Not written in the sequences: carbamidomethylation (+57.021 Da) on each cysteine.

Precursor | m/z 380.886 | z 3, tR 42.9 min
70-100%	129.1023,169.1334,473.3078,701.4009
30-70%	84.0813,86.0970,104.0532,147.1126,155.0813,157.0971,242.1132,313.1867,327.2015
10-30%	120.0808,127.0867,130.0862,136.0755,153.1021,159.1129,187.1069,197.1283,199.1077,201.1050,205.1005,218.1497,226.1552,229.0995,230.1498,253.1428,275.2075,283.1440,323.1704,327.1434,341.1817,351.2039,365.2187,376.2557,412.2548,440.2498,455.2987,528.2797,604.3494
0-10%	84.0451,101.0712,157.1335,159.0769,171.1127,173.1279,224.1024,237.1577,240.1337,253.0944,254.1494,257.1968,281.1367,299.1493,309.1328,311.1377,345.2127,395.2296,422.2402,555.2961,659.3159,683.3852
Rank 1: VSGPVPMPTKK - firm, 99%
PTMs: none
Matched intensity: 53%
Cleavages seen: 8 of 10
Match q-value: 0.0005
Measured neutral mass: 1139.636 Da
Residues whose order the peaks leave open: V1-S2, G3-P4
Fragment matches:
| m/z | ion |
|---|---|
| 84.0813 | imm K-17 |
| 104.0532 | imm M |
| 129.1023 | y1-18 |
| 130.0862 | y1-17 |
| 147.1126 | y1 |
| 159.1129 | a2 |
| 187.1069 | b2 |
| 224.1024 | int SGP-18 |
| 237.1577 | y4(2+) |
| 242.1132 | int SGP |
| 254.1494 | int GPV |
| 257.1968 | y2-18 |
| 275.2075 | y2 |
| 313.1867 | a4 |
| 323.1704 | b4-18 |
| 327.2015 | int PTK |
| 341.1817 | b4 |
| 351.2039 | y6(2+) |
| 376.2557 | y3 |
| 412.2548 | a5 |
| 422.2402 | b5-18 |
| 440.2498 | b5 |
| 455.2987 | y4-18 |
| 473.3078 | y4 |
| 555.2961 | int PMPTK |
| 604.3494 | y5 |
| 683.3852 | y6-18 |
| 701.4009 | y6 |

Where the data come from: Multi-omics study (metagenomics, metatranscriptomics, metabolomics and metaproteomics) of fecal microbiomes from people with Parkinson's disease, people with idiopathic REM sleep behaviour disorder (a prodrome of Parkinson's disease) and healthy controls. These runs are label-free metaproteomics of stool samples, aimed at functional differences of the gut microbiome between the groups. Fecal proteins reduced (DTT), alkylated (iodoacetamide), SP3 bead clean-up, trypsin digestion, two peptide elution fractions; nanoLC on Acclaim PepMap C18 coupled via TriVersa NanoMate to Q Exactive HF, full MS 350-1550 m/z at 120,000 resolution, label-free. Sample conditions: organism: human gut metagenome; material: feces; clinical group: idiopathic REM sleep behaviour disorder. Digested with trypsin. The experiment used Q Exactive HF as its mass spectrometer.